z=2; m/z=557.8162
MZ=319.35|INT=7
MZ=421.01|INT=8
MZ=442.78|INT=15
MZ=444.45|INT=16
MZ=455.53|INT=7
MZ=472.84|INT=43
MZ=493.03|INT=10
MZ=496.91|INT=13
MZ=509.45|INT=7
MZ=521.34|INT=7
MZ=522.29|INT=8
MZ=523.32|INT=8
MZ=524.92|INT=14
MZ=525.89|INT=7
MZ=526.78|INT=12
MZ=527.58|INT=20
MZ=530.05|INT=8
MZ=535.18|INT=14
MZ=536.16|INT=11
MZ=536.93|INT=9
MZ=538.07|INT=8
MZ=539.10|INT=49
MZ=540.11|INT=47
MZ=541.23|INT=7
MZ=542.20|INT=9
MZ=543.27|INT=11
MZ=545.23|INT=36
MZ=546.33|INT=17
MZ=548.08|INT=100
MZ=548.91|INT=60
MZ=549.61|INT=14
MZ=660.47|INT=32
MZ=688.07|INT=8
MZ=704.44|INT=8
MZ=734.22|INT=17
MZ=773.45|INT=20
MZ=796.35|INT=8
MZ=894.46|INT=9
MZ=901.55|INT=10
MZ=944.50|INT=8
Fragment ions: y3 (319.35) | y6 (660.47) | y7 (773.45) | y8 (901.55) | b4 (455.53) | b7 (796.35)
Peptide: VNQIIDLGSR [90%]
Formula: C47H83N15O16 | Bonds covered: 4 of 9 | Observed mass: 1113.618 Da | Order not fixed by the main ion series: V1-N2, I5-L7, G8-R10

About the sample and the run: The study covers Bathymodiolus thermophilus and Bathymodiolus azoricus. Sample conditions: material: gill tissue. The protein sample was treated with trypsin for digestion. Fragment m/z values are accurate only to about 0.5.